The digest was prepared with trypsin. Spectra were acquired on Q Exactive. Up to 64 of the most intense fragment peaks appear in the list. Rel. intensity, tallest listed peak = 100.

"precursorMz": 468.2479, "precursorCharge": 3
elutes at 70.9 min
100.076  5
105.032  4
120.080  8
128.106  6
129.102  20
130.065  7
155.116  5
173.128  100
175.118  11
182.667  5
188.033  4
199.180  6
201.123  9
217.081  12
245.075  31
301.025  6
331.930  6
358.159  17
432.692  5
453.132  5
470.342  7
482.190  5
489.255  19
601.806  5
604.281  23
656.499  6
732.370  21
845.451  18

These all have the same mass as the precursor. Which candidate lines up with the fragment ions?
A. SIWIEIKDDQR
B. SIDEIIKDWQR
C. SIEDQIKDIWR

SIDEIIKDWQR, listed as B. In terms of matched b and y ions, the counts are 3 for A, 7 for B and 3 for C.

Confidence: 99%
Fragment matches: a2 at 173.128, y1 at 175.118, b2 at 201.123, internal-DE-CO at 217.081, internal-DE at 245.075, internal-IDE at 358.159, y3 at 489.255, y9(2+) at 601.806, y4 at 604.281, y5 at 732.370, y6 at 845.451